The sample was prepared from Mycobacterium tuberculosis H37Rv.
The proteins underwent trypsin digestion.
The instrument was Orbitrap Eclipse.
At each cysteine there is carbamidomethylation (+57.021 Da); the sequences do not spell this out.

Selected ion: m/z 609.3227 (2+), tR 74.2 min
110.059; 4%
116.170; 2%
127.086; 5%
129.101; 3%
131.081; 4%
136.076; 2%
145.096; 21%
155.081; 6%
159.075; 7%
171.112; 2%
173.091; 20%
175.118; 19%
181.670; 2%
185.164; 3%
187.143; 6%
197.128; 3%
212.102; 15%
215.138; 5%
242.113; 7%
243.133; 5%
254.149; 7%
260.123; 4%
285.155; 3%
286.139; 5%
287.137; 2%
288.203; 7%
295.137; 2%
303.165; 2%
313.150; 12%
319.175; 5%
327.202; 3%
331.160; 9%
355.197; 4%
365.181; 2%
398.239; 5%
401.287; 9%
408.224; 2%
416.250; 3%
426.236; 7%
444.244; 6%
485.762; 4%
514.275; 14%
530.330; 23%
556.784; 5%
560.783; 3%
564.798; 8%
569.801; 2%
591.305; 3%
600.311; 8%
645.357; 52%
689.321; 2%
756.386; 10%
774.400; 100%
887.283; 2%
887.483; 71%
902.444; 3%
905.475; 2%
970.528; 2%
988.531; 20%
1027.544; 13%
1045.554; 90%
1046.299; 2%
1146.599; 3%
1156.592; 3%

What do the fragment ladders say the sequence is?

The neutral mass is 1216.631 Da for the 2+ precursor at m/z 609.3227.

y ladder as read from the C-terminus, with water plus a proton (19.018) as the base:
y1 175.118: +156.100 = R
y2 288.203: +113.085 = L/I
y3 401.287: +113.084 = L/I
y4 530.330: +129.043 = E
y5 645.357: +115.027 = D
y6 774.400: +129.043 = E
y7 887.483: +113.083 = L/I
y8 988.531: +101.048 = T
y9 1045.554: +57.023 = G
y10 1146.599: +101.045 = T
From the last y ion to the whole peptide (MH+): 71.04 = A

Here is the b series, read from the N-terminus and starting from a proton (1.007):
b2 173.091: +172.084 = a gap consistent with A + T
b4 331.160: +158.069 = a gap consistent with A + S, or G + T
b5 444.244: +113.084 = L/I

The peptide assignment is ATGTLEDELIR, for which the calculated mass is 1216.630 Da. The masses do not tell L from I, so that choice is not read from the ladders.

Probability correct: 99%
What each peak is: 774.400: y6, 1045.554: y9, 887.483: y7, 645.357: y5, 530.330: y4, 145.096: a2, 988.531: y8, 173.091: b2, 175.118: y1, 212.102: b3-H2O, 514.275: y9-H2O++, 1027.544: y9-H2O, 313.150: b4-H2O, 756.386: y6-H2O, 331.160: b4, 401.287: y3, 564.798: y10-H2O++, 600.311: parent-H2O++, 288.203: y2, 242.113: int TGT-H2O, 426.236: b5-H2O, 159.075: int TG, 444.244: b5, 155.081: b2-H2O, 187.143: int TL-CO, 215.138: int TL, 243.133: int LE, 260.123: int TGT, 485.762: y8-H2O++, 131.081: int TG-CO, 1146.599: y10, 197.128: int TL-H2O, 416.250: a5, 970.528: y8-H2O, 303.165: a4